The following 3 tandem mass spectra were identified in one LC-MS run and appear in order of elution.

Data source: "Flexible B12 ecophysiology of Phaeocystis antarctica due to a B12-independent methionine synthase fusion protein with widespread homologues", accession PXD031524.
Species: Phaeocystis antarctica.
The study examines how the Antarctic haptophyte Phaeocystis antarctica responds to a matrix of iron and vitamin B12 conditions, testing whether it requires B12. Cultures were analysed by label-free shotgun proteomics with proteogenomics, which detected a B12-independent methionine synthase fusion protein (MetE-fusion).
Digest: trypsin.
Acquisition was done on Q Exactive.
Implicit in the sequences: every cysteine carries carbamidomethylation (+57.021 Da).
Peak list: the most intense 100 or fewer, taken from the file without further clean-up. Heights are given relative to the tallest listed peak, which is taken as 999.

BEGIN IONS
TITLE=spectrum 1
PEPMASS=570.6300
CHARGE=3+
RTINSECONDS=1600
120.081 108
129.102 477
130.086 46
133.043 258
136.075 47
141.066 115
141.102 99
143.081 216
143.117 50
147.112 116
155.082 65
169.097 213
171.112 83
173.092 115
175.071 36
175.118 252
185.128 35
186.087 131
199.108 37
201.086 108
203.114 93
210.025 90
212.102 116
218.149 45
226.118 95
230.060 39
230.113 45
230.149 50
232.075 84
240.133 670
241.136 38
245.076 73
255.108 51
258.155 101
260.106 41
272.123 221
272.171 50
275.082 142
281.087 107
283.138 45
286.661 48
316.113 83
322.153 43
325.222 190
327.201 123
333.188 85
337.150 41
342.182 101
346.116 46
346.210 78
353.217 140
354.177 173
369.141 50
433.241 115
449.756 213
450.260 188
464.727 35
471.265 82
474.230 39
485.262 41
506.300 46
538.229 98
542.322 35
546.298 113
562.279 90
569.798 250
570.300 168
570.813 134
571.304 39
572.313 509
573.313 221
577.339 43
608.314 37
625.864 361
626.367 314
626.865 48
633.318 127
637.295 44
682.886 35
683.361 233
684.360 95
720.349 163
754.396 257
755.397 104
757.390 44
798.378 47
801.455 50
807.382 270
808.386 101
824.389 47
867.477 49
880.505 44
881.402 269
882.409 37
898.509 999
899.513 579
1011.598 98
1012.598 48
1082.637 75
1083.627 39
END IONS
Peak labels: y1 +R (175.118), y3 +GT (333.188), y6 +PAA (572.313), y6++ (286.661), y8 +TK (801.455), y9 +P (898.509), y9++ (449.756), y10 +L (1011.598), y10++ (506.300), y11 +A (1082.637), y12++ +A (577.339), y13++ +P (625.864), y14++ +N (682.886), b3 +GGA (186.087), b4 +C (346.116), y2-H2O (258.155), y9-H2O (880.505), y15-NH3++ (754.396), int AGT-H2O (212.102), int AGT (230.113), int PAA (240.133), int NPA (283.138), int PTK (327.201), int PAAL (353.217), int NPAA (354.177), imm. C(cam) (133.043), int PAA 13C (241.136), y9++ 13C (450.260), y6 13C (573.313), y13++ 13C (626.367), y13++ 13C2 (626.865), y9 13C (899.513), y10 13C (1012.598)
Top hit: GGACNPAALPTKPAAGTR - 99%
Mods: only the fixed ones
Precursor mass error: +0.2 ppm
Explained intensity: 49%
Backbone bonds with an ion: 11 of 17
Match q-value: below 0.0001

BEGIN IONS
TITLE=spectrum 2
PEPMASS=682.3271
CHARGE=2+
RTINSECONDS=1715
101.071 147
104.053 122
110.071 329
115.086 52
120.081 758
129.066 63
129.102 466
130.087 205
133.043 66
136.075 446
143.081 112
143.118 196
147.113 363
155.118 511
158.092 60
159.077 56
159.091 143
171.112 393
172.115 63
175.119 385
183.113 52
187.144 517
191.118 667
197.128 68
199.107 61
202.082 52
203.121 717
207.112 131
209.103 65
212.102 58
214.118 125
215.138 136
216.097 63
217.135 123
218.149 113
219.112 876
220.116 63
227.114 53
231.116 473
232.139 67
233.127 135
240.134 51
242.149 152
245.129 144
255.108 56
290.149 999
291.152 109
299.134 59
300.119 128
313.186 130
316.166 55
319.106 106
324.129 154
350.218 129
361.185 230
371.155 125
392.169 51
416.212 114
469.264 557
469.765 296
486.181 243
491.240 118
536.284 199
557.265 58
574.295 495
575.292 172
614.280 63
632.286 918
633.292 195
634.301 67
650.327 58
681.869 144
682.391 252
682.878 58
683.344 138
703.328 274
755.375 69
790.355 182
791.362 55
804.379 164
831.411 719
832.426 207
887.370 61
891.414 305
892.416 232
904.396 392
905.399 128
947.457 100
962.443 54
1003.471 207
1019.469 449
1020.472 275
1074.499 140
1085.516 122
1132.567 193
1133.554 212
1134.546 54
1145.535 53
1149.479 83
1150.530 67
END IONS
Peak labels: y1 +K (147.113), y6 (632.286), y7 +A (703.328), y8 +S (790.355), y9 +N (904.396), y10 +V (1003.471), y11 +A (1074.499), y12 +A (1145.535), b2 +AF (219.112), b3 +A (290.149), b4 +A (361.185), b6 +VN (574.295), y1-H2O (129.102), y1-NH3 (130.087), y6-H2O (614.280), y9-NH3 (887.370), b6-NH3 (557.265), a2 (191.118), int AAV (242.149), int PSD (300.119), int APSD (371.155), int PSDAD (486.181), imm. F (120.081), b2 13C (220.116), b3 13C (291.152), y6 13C (633.292), y8 13C (791.362), y9 13C (905.399)
Top hit: AFAAVNSAPSDADK - 99%
Mods: none
Precursor mass error: -1.4 ppm
Explained intensity: 41%
Backbone bonds with an ion: 8 of 13
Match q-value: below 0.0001
Species: Phaeocystis antarctica

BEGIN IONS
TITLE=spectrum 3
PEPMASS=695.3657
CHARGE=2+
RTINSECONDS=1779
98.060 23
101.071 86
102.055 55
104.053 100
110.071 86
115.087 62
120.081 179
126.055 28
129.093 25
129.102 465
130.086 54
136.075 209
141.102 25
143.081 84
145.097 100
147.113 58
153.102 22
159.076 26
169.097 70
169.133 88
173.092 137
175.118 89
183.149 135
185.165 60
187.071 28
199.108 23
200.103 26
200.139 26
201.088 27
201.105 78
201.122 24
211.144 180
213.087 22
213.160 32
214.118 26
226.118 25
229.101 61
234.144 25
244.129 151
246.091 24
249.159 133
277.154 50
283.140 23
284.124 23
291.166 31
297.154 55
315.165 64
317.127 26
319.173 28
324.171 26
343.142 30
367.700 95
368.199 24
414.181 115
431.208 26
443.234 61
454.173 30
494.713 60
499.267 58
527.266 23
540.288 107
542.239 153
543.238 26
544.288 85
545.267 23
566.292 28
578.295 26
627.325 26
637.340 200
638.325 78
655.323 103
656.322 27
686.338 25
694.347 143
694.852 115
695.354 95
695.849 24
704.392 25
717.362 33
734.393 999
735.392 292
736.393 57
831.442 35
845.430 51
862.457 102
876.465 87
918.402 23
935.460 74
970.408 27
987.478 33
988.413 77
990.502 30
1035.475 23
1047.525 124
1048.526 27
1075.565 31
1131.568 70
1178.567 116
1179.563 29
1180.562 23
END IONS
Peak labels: y1 +K (147.113), y2 +S (234.144), y3 +G (291.166), y7 (704.392), y11 (1075.565), b2 +TA (173.092), b3 +A (244.129), b4 +A (315.165), b8 (686.338), y1-H2O (129.102), y1-NH3 (130.086), b3-H2O (226.118), b4-H2O (297.154), a2 (145.097), imm. Q (101.071)
Top hit: TAAAAQTAAQTLGSK - 90%
Mods: none
Precursor mass error: -6.6 ppm
Explained intensity: 17%
Backbone bonds with an ion: 7 of 14
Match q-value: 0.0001
Species: Phaeocystis antarctica